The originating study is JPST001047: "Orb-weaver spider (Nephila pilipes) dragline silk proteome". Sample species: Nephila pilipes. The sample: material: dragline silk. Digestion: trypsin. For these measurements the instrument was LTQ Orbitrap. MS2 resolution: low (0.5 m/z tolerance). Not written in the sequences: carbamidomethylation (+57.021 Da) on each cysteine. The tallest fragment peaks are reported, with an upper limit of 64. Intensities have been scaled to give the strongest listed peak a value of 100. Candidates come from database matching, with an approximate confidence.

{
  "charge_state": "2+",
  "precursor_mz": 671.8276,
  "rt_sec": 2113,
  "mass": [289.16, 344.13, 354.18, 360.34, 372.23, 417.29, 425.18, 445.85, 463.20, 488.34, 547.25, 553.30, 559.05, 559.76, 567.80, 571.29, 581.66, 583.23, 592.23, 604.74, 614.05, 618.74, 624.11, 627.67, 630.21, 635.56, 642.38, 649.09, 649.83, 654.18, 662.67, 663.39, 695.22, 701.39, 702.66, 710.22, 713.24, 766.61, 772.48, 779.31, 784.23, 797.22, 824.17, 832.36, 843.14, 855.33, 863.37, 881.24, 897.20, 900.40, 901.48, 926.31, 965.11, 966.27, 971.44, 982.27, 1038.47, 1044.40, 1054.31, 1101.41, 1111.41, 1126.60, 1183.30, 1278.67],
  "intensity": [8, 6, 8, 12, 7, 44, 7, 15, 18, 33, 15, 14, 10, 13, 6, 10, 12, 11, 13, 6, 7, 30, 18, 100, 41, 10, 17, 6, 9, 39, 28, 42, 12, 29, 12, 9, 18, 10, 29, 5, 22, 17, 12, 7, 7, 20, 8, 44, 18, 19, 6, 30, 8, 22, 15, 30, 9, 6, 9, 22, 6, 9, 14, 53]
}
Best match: GGEGAAGAAAAAAGAGGR
Posterior probability: 0.99
PTMs: none
Monoisotopic mass: 1341.6385 Da
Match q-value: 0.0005
Source protein: Major ampullate spidroin 3C variant 1 (MaSp3C1, A0A8X6USJ2)
Protein's organism: Nephila pilipes
Neutral mass: 1341.641 Da
Order not shown by the fragments: G1-A5, G7-A8, G17-R18
Explained peaks:
289.16 → y3
360.34 → y4
417.29 → y5
488.34 → y6
559.05 → y7
630.21 → y8
701.39 → y9
772.48 → y10
900.40 → y12
971.44 → y13
372.23 → b5
571.29 → b8
642.38 → b9
713.24 → b10
784.23 → b11
855.33 → b12
926.31 → b13
1054.31 → b15
1111.41 → b16
354.18 → b5-H2O
425.18 → b6-H2O
553.30 → b8-H2O
624.11 → b9-H2O
695.22 → b10-H2O
344.13 → a5
662.67 → parent-H2O++
901.48 → y12 iso1